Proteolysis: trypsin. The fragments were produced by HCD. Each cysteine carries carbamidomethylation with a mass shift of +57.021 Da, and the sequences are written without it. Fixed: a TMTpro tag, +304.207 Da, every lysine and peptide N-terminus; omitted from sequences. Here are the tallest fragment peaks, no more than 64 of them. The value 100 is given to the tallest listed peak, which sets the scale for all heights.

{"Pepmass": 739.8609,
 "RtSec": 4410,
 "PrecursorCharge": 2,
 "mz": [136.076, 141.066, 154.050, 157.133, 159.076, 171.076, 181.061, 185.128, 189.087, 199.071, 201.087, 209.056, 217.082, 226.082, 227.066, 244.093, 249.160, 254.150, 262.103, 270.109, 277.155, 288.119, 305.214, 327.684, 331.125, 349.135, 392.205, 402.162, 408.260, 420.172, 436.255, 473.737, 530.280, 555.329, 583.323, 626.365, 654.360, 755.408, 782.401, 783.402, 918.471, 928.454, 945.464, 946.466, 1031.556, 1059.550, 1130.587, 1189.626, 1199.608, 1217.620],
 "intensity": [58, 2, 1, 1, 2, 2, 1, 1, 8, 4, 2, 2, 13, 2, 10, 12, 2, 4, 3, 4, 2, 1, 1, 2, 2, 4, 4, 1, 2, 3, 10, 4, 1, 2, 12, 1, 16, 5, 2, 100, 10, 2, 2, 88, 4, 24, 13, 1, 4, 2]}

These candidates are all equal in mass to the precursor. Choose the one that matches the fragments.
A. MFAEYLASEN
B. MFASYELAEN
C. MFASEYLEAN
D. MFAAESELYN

A, MFAEYLASEN. Counting the matched b and y ions gives 11 for A, 5 for B, 3 for C and 3 for D.

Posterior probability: 0.99
Interpreted peaks: 262.10 y2; 349.14 y3; 420.17 y4; 436.26 b1; 583.32 b2; 654.36 b3; 783.40 b4; 946.47 b5; 1059.55 b6; 1130.59 b7; 1217.62 b8; 244.09 y2-H2O; 331.13 y3-H2O; 402.16 y4-H2O; 928.45 b5-H2O; 1199.61 b8-H2O; 408.26 a1; 555.33 a2; 626.37 a3; 755.41 a4; 918.47 a5; 1031.56 a6; 1189.63 a8; 141.07 AS-H2O internal; 157.13 LA-CO internal; 159.08 AS internal; 185.13 LA internal; 189.09 SE-CO internal; 199.07 SE-H2O internal; 201.09 AE internal; 217.08 SE internal; 249.16 YL-CO internal; 270.11 ASE-H2O internal; 277.16 YL internal; 288.12 ASE internal; 136.08 Imm-Y; 305.21 whole tag